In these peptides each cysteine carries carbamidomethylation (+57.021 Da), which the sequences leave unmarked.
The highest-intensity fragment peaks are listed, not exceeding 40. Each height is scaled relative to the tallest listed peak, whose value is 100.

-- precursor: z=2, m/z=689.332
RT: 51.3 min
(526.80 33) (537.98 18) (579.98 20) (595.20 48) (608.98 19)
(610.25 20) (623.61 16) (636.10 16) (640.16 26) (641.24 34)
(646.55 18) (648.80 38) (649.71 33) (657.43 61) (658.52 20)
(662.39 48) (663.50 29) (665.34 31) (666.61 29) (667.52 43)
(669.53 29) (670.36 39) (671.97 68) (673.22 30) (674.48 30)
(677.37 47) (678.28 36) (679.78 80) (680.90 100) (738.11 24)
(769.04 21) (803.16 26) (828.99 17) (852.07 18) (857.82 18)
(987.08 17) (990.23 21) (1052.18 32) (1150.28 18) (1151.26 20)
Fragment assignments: y_4 (537.98), y_5 (608.98), y_6 (738.11), y_10 (1150.28), b_6 (640.16)
Potential peptides:
1. NIVEALEAM[Oxidation]DEK (99%)
Formula: C57H96N14O23S
Explained intensity: 8%
Backbone bonds with an ion: 4 of 11
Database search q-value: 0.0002
Precursor neutral mass: 1376.649 Da
Residues whose order the peaks leave open: N1-I2, V3-L6, M9-K12

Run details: Peptides were produced with trypsin as the protease. Peptide fragmentation: CID. Fragment m/z values are accurate only to about 0.5.